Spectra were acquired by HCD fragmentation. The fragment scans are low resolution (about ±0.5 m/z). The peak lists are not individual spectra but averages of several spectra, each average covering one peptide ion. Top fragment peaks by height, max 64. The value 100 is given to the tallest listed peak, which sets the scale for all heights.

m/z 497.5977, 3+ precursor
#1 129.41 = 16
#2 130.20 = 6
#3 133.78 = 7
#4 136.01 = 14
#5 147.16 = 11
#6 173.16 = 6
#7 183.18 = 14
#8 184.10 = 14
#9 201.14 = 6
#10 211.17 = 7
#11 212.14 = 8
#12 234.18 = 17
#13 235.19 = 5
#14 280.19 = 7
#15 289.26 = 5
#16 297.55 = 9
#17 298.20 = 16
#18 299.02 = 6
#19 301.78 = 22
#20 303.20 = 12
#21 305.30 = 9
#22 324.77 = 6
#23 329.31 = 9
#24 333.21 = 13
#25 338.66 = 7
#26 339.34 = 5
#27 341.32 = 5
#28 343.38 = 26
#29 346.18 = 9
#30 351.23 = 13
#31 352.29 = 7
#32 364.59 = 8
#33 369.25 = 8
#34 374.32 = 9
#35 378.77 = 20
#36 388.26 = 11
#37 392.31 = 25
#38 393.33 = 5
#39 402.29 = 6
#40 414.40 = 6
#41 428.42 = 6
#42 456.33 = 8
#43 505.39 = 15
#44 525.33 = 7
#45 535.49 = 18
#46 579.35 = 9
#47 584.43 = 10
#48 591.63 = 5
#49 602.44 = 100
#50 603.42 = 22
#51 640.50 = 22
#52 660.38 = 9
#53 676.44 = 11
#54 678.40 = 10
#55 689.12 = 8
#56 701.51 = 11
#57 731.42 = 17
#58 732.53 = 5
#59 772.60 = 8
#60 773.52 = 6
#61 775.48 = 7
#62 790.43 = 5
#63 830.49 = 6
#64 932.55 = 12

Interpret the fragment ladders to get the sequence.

The neutral mass calculated from the precursor m/z 497.5977 and charge 3+ is 1489.771 Da.

Stepping through the y ions from the C-terminus, beginning from water plus a proton (19.018):
y1 147.16: +128.14 = K/Q
y2 234.18: +87.02 = S
y3 305.30: +71.12 = A
y4 392.31: +87.01 = S
y5 505.39: +113.08 = L/I
y6 602.44: +97.05 = P
y7 701.51: +99.07 = V
y8 772.60: +71.09 = A
y? 932.55: +159.95 = possibly C + G
End of the y ladder to MH+: 558.23 = unidentified residues

Stepping through the b ions from the N-terminus, beginning from a proton (1.007):
b2 212.14: +211.13 = possibly N + P
b? 790.43: +578.29 = unidentified residues

Between the cleavages of b 212.14 and y 932.55, by the precursor mass: 347.10 = unidentified residues

These steps get as far as [211.13 Da][347.10 Da][159.95 Da]AVPLSAS(K/Q), leaving the gaps open. L = Leu or Ile.

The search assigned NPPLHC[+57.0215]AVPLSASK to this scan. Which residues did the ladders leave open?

Gap 211.13 -> NP (211.096)
Gap 347.10 -> PLH (347.196)
Gap 159.95 -> C[+57.0215] (160.031)
Peptide mass: 1489.771 Da (calculated).

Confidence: almost certain
Identified fragments: 602.44 -> y6, 392.31 -> y4, 603.42 -> y6 isotope, 301.78 -> y6^2+, 640.50 -> y12^2+, 535.49 -> y10^2+, 234.18 -> y2, 505.39 -> y5, 932.55 -> y9, 701.51 -> y7, 147.16 -> y1, 584.43 -> y6-18, 374.32 -> y4-18, 305.30 -> y3, 772.60 -> y8, 212.14 -> b2, 689.12 -> y13^2+, 280.19 -> b5^2+, 790.43 -> b7, 393.33 -> y4 isotope